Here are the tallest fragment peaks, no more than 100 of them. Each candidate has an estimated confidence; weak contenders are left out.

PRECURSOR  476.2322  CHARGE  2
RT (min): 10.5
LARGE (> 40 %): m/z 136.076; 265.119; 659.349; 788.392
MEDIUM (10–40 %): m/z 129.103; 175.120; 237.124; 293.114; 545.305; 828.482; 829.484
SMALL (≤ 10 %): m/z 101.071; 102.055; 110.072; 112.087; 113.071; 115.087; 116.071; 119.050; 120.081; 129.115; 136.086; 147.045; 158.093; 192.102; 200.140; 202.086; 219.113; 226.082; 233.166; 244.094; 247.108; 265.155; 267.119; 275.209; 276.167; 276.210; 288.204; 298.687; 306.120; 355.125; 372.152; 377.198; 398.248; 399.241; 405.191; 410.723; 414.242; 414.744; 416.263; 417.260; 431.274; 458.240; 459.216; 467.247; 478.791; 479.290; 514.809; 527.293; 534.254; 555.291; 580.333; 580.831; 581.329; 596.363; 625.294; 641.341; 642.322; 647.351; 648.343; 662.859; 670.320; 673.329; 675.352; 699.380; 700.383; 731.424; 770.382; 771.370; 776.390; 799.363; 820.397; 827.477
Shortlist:
#1 YENEQIR (99%)
PTMs: none
Bond coverage: 6 of 6
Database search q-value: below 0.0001
Protein match: Large ribosomal subunit protein uL6 (rplF, A0A1M6G997)
Residues: 165-171
Measured neutral mass: 950.450 Da
Residues the ladder does not order: none
Ions assigned:
immonium Q	101.071
immonium E	102.055
immonium R-NH3	112.087
immonium R	129.115
immonium Y	136.076
y1-NH3	158.093
y1	175.120
internal EN-H2O	226.082
internal EN	244.094
a2	265.119
y2	288.204
b2	293.114
internal NEQ	372.152
y3-NH3	399.241
y3	416.263
y4-H2O	527.293
y4	545.305
y5-H2O	641.341
y5-NH3	642.322
y5	659.349
y6-H2O	770.382
y6-NH3	771.370
y6	788.392

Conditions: Sample origin: Desulfofundulus sp. TPOSR. The sample: strain: TPOSR (DSM 110707); genome: GCF_011393055.1; material: cells; treatment: lactate (20 mM) as electron donor; time: mid-exponential phase. The digest was prepared with trypsin. The peptide ions were fragmented by HCD; the mass spectrometer was Orbitrap Exploris 480.